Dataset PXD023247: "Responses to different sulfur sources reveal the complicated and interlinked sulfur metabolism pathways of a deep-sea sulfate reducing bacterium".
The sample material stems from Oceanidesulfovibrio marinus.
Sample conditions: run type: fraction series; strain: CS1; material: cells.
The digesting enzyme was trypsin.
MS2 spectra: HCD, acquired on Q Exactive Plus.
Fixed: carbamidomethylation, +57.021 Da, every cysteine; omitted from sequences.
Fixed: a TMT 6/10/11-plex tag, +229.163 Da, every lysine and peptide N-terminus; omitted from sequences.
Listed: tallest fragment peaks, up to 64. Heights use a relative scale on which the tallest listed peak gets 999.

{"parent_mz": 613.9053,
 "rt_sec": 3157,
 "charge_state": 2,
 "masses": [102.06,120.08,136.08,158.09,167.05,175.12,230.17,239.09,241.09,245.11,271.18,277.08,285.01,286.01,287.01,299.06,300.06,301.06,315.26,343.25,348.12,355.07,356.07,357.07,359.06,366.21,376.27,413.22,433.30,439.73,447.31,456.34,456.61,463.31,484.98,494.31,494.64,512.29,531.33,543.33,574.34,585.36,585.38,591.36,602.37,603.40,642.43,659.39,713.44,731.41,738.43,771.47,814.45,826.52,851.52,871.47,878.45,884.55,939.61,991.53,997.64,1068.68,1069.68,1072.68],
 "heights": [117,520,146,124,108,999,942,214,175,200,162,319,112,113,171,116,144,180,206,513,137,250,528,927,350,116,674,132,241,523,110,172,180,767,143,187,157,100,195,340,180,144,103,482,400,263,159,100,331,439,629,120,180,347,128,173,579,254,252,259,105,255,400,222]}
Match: LIEQILLR (firm, 99%)
Formula: C54[13C]4H104N13[15N]O14
Monoisotopic mass: 1225.7961 Da
Share of listed intensity explained: 26%
Order not fixed by the main ion series: none
Peak annotations: {"102.06": "imm E", "158.09": "y1-NH3+", "175.12": "y1+", "230.17": "intact tag", "271.18": "y2-NH3+", "315.26": "a1+", "343.25": "b1+", "456.34": "b2+", "585.38": "b3+", "642.43": "y5+", "713.44": "b4+", "771.47": "y6+", "826.52": "b5+", "884.55": "y7+", "939.61": "b6+"}
Probably mixed in: TSLAEM(+15.99)LLFQSK (3+), giving y1+ 376.27, y2+ 463.31, b3+ 531.33, y3+ 591.36, b4+ 602.37, b5+ 731.41, y4+ 738.43, y5+ 851.52, b6+ 878.45, b7+ 991.53